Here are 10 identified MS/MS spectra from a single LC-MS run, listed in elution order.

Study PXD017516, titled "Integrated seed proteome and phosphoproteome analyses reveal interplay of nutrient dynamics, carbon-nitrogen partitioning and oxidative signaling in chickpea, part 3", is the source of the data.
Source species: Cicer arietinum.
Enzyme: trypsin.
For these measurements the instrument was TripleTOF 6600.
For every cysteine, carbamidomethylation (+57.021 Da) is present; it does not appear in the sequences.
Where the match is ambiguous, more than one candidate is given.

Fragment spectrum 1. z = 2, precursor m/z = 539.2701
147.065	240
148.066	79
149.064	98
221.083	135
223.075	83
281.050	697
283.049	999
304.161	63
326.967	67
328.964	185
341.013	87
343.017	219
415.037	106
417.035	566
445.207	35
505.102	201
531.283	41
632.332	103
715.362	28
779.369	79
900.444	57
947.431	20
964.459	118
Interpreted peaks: 304.16 is y_2 +ER | 531.28 is y_4 +QV | 632.33 is y_5 +T | 779.37 is y_6 +M(+15.99) | 964.46 is y_8 +GQ | 445.21 is y_7-18^2 | 900.44 is y_8-64 | 947.43 is y_8-17
Candidates:
- IGQM(+15.99)TQVER 0.90
Elemental formula: C43H76N14O16S | Protein's organism: Cicer arietinum

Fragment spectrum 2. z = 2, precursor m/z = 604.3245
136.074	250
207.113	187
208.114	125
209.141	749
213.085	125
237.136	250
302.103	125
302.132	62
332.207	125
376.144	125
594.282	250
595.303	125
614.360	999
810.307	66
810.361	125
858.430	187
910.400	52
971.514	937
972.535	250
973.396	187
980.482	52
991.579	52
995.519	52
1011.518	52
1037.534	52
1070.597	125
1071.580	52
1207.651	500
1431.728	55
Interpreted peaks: 614.36 is y_5 | 858.43 is y_7 +ED | 971.51 is y_8 +L | 1070.60 is y_9 +V | 237.14 is b_2 +HV | 594.28 is b_5 +LED | 332.21 is b_3-18 | 209.14 is a_2 | 213.09 is internal DP
Candidates:
- HVLEDPQTLR 0.90
Elemental formula: C52H86N16O17 | Protein's organism: Cicer arietinum

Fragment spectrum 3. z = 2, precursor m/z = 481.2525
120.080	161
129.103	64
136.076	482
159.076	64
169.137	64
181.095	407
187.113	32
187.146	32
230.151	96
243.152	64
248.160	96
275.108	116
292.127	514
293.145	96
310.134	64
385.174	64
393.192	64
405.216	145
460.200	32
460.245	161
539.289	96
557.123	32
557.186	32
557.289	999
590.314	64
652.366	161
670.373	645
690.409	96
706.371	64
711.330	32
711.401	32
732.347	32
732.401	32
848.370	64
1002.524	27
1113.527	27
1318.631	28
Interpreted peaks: 248.16 is y_2 +TK | 460.25 is y_4 +PD | 557.29 is y_5 +P | 670.37 is y_6 +L | 292.13 is b_2 +YQ | 405.22 is b_3 +L | 129.10 is y_1-18 | 230.15 is y_2-18 | 539.29 is y_5-18 | 652.37 is y_6-18 | 136.08 is imm. Y
Candidates:
- YQLPPDTK 0.98
Elemental formula: C44H68N10O14

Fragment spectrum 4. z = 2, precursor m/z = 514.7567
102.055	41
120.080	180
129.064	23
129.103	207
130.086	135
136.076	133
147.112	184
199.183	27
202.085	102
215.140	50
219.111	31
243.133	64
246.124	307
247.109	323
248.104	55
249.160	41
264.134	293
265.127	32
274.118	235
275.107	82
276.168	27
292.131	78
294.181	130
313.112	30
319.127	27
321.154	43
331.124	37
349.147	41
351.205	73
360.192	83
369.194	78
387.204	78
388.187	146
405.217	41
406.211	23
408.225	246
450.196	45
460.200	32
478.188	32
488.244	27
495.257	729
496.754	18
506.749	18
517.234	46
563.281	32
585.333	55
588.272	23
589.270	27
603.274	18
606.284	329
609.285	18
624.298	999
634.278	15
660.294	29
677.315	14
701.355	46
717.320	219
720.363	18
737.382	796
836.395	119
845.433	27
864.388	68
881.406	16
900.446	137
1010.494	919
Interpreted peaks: 147.11 is y_1 +K | 294.18 is y_2 +F | 351.21 is y_3 +G | 408.23 is y_4 +G | 495.26 is y_5 +S | 624.30 is y_6 +E | 737.38 is y_7 +I | 369.19 is y_7^2 | 900.45 is y_8 +Y | 292.13 is b_2 +QY | 405.22 is b_3 +I | 129.10 is y_1-18 | 130.09 is y_1-17 | 606.28 is y_6-18 | 720.36 is y_7-17 | 360.19 is y_7-18^2 | 274.12 is b_2-18 | 275.11 is b_2-17 | 387.20 is b_3-18 | 388.19 is b_3-17 | 517.23 is b_4-17 | 603.27 is b_5-18 | 660.29 is b_6-18 | 717.32 is b_7-18 | 864.39 is b_8-18 | 264.13 is a_2 | 215.14 is internal IE-28 | 243.13 is internal IE | 331.12 is internal ESGG | 102.06 is imm. E | 120.08 is imm. F | 136.08 is imm. Y
Candidates:
- QYIESGGFK 0.99
Elemental formula: C47H69N11O15 | Protein's organism: Cicer arietinum

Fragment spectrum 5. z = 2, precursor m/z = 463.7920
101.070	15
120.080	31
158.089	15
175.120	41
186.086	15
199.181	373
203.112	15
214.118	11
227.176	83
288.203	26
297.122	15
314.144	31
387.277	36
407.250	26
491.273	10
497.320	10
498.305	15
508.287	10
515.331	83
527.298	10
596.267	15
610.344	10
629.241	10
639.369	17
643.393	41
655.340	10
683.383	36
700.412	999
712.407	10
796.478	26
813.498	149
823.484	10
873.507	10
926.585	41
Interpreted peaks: 175.12 is y_1 +R | 288.20 is y_2 +I | 387.28 is y_3 +V | 515.33 is y_4 +Q | 643.39 is y_5 +Q | 700.41 is y_6 +G | 813.50 is y_7 +I | 407.25 is y_7^2 | 227.18 is b_2 +II | 158.09 is y_1-17 | 497.32 is y_4-18 | 498.31 is y_4-17 | 683.38 is y_6-17 | 796.48 is y_7-17 | 199.18 is a_2 | 926.59 is prec | 186.09 is internal GQ | 314.14 is internal GQQ | 101.07 is imm. Q
Candidates:
- IIGQQVIR 0.99
Elemental formula: C41H75N13O11 | Protein's organism: Cicer arietinum

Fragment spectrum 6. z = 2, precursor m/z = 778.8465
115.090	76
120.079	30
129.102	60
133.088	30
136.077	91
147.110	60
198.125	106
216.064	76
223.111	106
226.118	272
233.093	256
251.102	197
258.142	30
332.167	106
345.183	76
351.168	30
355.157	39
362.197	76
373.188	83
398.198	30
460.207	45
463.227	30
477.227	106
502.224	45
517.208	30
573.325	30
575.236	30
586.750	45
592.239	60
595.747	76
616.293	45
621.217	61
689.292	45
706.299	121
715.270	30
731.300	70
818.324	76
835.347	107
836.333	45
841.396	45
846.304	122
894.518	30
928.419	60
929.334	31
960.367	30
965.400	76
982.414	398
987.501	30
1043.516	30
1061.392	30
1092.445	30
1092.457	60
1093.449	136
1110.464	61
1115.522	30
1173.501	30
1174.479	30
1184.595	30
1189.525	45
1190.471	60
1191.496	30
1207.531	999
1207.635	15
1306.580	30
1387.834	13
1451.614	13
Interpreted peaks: 147.11 is y_1 +K | 362.20 is y_3 +NT | 477.23 is y_4 +D | 706.30 is y_6 +ND | 835.35 is y_7 +E | 982.41 is y_8 +F | 1110.46 is y_9 +Q | 1207.53 is y_10 +P | 1306.58 is y_11 +V | 251.10 is b_2 +YS | 129.10 is y_1-18 | 345.18 is y_3-17 | 460.21 is y_4-17 | 575.24 is y_5-17 | 818.32 is y_7-17 | 965.40 is y_8-17 | 1092.46 is y_9-18 | 1093.45 is y_9-17 | 1189.53 is y_10-18 | 595.75 is y_10-17^2 | 233.09 is b_2-18 | 332.17 is b_3-18 | 223.11 is a_2 | 226.12 is internal PQ | 373.19 is internal PQF | 731.30 is internal PQFEND | 120.08 is imm. F | 136.08 is imm. Y
Candidates:
- YSVPQFENDDNTK 0.99
Elemental formula: C67H97N17O26 | Protein's organism: Cicer arietinum

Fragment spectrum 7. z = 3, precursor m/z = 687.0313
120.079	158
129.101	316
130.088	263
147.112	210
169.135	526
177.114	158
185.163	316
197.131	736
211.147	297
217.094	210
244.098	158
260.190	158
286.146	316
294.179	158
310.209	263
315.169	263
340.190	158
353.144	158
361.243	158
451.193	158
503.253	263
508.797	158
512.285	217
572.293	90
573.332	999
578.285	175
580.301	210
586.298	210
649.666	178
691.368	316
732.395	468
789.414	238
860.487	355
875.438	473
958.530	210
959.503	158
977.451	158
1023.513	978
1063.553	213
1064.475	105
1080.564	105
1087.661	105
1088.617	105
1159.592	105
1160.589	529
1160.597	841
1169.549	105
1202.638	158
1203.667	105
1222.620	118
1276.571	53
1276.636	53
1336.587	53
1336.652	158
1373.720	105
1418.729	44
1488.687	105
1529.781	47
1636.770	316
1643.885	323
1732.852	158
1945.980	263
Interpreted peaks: 147.11 is y_1 +K | 361.24 is y_3 +TI | 573.33 is y_5 +PD | 789.41 is y_7 +TD | 1023.51 is y_9 +PH | 1222.62 is y_11 +AQ | 1336.65 is y_12 +N | 1636.77 is y_15 +SNV | 875.44 is y_16^2 +I | 1945.98 is y_18 +PV | 211.15 is b_2 +IP | 310.21 is b_3 +V | 129.10 is y_1-18 | 130.09 is y_1-17 | 503.25 is y_9-18^2 | 1732.85 is y_16-17 | 451.19 is internal PHTD
Candidates:
- IPVISNVNAQPHTDPDTIK 0.99
Elemental formula: C90H147N25O30 | Protein's organism: Cicer arietinum

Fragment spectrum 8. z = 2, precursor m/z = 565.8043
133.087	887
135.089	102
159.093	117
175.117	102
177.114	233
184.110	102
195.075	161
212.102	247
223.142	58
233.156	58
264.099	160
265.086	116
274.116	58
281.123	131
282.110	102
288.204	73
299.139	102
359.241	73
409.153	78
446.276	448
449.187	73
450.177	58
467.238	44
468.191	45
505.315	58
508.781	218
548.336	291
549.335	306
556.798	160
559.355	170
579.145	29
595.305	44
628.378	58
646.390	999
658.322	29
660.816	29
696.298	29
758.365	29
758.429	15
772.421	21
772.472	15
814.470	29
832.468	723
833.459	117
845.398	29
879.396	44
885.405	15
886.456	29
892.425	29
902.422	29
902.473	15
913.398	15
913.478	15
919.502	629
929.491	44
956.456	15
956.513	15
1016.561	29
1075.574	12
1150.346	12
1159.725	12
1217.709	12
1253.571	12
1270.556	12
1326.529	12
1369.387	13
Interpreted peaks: 175.12 is y_1 +R | 288.20 is y_2 +I | 359.24 is y_3 +A | 446.28 is y_4 +S | 559.36 is y_5 +I | 646.39 is y_6 +S | 832.47 is y_7 +W | 919.50 is y_8 +S | 1016.56 is y_9 +P | 508.78 is y_9^2 | 212.10 is b_2 +NP | 299.14 is b_3 +S | 628.38 is y_6-18 | 814.47 is y_7-18 | 902.47 is y_8-17 | 195.08 is b_2-17 | 281.12 is b_3-18 | 282.11 is b_3-17 | 468.19 is b_4-17 | 184.11 is a_2 | 556.80 is prec-18^2 | 658.32 is internal PSWSIS | 159.09 is imm. W
Candidates:
- NPSWSISAIR 0.90
Elemental formula: C50H79N15O15 | Protein's organism: Cicer arietinum

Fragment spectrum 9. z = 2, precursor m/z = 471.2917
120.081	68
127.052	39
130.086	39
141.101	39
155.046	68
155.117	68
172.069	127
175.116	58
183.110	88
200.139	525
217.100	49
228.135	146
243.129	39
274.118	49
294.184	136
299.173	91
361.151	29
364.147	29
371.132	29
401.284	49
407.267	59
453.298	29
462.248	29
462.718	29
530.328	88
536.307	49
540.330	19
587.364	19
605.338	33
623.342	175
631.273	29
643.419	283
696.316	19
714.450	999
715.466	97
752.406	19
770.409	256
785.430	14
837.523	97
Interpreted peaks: 175.12 is y_1 +R | 401.28 is y_3 +LI | 530.33 is y_4 +E | 643.42 is y_5 +I | 714.45 is y_6 +A | 228.14 is b_2 +NI | 299.17 is b_3 +A | 200.14 is a_2
Candidates:
- NIAIELIR 0.98
Elemental formula: C42H76N12O12 | Protein's organism: Cicer arietinum

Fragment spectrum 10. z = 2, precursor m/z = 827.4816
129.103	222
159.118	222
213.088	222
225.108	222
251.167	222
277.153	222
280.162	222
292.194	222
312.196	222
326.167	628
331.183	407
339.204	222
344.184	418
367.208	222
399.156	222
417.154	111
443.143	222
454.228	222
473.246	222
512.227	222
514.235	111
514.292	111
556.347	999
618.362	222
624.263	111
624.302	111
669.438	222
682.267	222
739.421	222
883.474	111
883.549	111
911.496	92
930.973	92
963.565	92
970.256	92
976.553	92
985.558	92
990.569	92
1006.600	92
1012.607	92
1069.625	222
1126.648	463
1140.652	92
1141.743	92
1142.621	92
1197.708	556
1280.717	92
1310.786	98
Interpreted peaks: 556.35 is y_5 | 669.44 is y_6 +L | 1012.61 is y_9 +PFV | 1069.63 is y_10 +G | 1126.65 is y_11 +G | 1197.71 is y_12 +A | 1310.79 is y_13 +I | 344.18 is b_3 +ETL | 129.10 is y_1-18 | 213.09 is b_2-18 | 326.17 is b_3-18
Candidates:
- ETLIAGGPFVLPLAQK 0.90
Elemental formula: C78H128N18O21 | Protein's organism: Cicer arietinum